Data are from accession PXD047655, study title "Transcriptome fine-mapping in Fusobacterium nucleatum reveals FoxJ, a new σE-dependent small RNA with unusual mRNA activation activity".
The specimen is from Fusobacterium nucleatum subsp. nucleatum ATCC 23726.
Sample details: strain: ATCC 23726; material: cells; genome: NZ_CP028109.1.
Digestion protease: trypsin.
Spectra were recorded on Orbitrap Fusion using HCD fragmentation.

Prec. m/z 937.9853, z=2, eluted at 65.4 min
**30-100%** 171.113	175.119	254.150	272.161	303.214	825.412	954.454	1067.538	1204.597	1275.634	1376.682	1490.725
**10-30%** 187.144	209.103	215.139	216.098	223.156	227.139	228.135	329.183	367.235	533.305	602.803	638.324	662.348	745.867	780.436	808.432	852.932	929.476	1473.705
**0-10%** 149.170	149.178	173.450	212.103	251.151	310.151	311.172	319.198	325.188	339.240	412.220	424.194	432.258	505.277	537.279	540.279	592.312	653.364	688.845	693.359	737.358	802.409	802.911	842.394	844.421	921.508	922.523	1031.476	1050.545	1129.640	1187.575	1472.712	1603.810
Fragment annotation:
1204.597: y9+
1067.538: y8+
954.454: y7+
272.161: b3+
1490.725: y12+
1275.634: y10+
303.214: y2+
254.150: b3-H2O+
825.412: y6+
175.119: y1+
1376.682: y11+
171.113: b2+
533.305: y4+
187.144: int. IT-CO
602.803: y9++
808.432: b8+
1473.705: y12-NH3+
852.932: y14++
367.235: b4-H2O+
662.348: y5+
215.139: int. IT
745.867: y12++
329.183: int. TIN
228.135: int. IN
780.436: a8+
929.476: prec-NH3++
638.324: y10++
216.098: int. NT
209.103: int. AH
223.156: int. HI-CO
251.151: int. HI
921.508: b9+
802.911: y13++ 13C
424.194: int. NTAH
1603.810: y13+
802.409: y13++
844.421: y14-NH3++
688.845: y11++
737.358: y12-NH3++
653.364: b7-H2O+
310.151: int. TAH
311.172: int. TIN-H2O
1187.575: y9-NH3+
432.258: y3+
1472.712: y12-H2O+
Best candidate: GITINTAHIEYETEKR
Estimated probability: 0.99
Not ruled out: n/a
Modifications: none | Formula: C81H131N23O28 | Share of listed intensity explained: 90% | Bonds covered: 14 of 15 | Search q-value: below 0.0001 | Source protein: Elongation factor Tu (tuf, Q8R603) | Location: 60-75 | Taxon: Fusobacterium nucleatum | Neutral mass: 1873.956 Da | Stretches of unproven order: G1-I2